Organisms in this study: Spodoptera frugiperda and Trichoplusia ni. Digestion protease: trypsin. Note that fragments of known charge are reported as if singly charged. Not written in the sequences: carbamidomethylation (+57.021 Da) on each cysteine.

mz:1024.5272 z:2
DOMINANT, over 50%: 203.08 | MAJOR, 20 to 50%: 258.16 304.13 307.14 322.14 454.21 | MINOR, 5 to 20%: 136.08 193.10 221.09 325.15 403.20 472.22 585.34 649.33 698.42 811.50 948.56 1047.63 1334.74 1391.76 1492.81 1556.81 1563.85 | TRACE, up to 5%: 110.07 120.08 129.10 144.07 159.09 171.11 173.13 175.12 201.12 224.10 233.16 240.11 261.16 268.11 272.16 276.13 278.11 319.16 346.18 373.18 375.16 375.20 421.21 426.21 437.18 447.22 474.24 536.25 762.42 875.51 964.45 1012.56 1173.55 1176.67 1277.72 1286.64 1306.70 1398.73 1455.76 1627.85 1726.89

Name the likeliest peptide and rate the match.
GYTVATGGTEVHLILVDM[+15.9949]R, almost certain

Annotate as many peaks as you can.
203.08 [b2-H2O], 258.16 [y2-CH4SO], 322.14 [b3], 304.13 [b3-H2O], 1391.76 [y13-CH4SO], 1563.85 [y15-CH4SO], 1492.81 [y14-CH4SO], 948.56 [y8-CH4SO], 403.20 [b4-H2O], 221.09 [b2], 193.10 [a2], 585.34 [y5-CH4SO], 1334.74 [y12-CH4SO], 1556.81 [y14], 1047.63 [y9-CH4SO], 649.33 [y5], 698.42 [y6-CH4SO], 811.50 [y7-CH4SO], 136.08 [immonium Y], 175.12 [y1], 1398.73 [y12], 1012.56 [y8], 173.13 [int. TV-CO], 762.42 [y6], 1455.76 [y13], 1627.85 [y15], 1286.64 [b13], 201.12 [int. TV], 1173.55 [b12], 110.07 [immonium H], 1176.67 [y10-CH4SO], 373.18 [y3-CH4SO], 437.18 [y3], 875.51 [y7], 474.24 [b5-H2O], 536.25 [y4], 421.21 [b4], 1726.89 [b17], 272.16 [int. TVA], 1277.72 [y11-CH4SO], 171.11 [int. VA]

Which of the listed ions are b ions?
b2, b3, b4, b12, b13 and b17.